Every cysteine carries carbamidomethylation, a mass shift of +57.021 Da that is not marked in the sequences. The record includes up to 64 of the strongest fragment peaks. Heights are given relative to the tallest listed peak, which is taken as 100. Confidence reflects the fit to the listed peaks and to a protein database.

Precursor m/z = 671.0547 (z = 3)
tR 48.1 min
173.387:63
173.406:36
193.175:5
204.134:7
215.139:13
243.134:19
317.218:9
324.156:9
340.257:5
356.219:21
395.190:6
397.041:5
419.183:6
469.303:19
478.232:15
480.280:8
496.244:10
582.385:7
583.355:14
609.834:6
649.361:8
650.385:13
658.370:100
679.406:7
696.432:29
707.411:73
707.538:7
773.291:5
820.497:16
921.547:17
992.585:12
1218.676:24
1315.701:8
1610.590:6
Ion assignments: {"204.134": "y2", "215.139": "a2", "243.134": "b2", "317.218": "y3", "324.156": "int. PPE", "356.219": "b3", "395.190": "int. PPEA", "469.303": "b4", "480.280": "y4", "496.244": "int. PPEAT", "582.385": "b5", "609.834": "y12(2+)", "649.361": "y13-18(2+)", "650.385": "y6", "658.370": "y13(2+)", "679.406": "b6-17", "696.432": "b6", "707.411": "y7", "820.497": "y8", "921.547": "y9", "992.585": "y10", "1218.676": "y12"}
Proposed sequence: IELILNPPEATLGAVYLGK [0.99]
Molecular formula: C94H155N21O27
Calculated monoisotopic mass: 2010.1401 Da
Mass error: +1.1 ppm
Cleavages seen: 14 of 18
Source protein: Polyribonucleotide nucleotidyltransferase (pnp, A0A0D8FYI0)
Position in protein: 636-654
Precursor neutral mass: 2010.142 Da
Order not fixed by the main ion series: I1-E2, P8-E9, A14-V15, G18-K19

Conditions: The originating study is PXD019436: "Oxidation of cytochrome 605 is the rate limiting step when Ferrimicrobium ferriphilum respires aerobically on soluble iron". Sample from Ferrimicrobium acidiphilum DSM 19497. The sample: run type: fraction series; strain: DSM 19497; material: cells; fraction: basic reverse phase fraction 02. Peptides were generated by digestion with trypsin. Tandem mass spectra were obtained on Orbitrap Fusion by means of HCD fragmentation.